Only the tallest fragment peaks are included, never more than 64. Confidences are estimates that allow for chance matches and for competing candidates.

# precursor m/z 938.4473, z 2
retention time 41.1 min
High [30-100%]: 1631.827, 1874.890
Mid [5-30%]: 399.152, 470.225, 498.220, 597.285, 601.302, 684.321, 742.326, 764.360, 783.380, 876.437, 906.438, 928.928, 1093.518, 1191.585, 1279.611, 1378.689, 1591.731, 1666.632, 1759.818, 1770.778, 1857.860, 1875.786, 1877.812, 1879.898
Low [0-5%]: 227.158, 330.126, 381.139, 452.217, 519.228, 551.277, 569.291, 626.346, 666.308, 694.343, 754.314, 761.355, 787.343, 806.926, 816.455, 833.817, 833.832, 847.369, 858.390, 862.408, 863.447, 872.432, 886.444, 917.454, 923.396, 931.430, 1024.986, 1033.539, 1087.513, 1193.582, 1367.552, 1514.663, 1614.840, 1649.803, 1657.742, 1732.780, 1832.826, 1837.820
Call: EDPGVVSVSEIYQYYK
Certainty: 0.98
Modifications: none | Chemical formula: C86H126N18O29 | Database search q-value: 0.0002 | Protein's organism: Escherichia coli | Order not shown by the fragments: E1-D2, P3-G4, S9-I11, Q13-K16
Fragment matches: 601.302 (y4+), 764.360 (y5+), 1093.518 (y8+), 1279.611 (y10+), 1378.689 (y11+), 1631.827 (y14+), 399.152 (b4+), 498.220 (b5+), 597.285 (b6+), 684.321 (b7+), 783.380 (b8+), 381.139 (b4-H2O+), 666.308 (b7-H2O+), 470.225 (a5+), 569.291 (a6+)

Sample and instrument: Species listed for the study: Saccharomyces cerevisiae and Escherichia coli str. K-12 substr. W3110. Sample details: extract: newly synthesised protein eluate (amino acid-blocked streptavidin beads). The sample was digested using trypsin. The instrument in this experiment was Bruker Daltonics timsTOF series.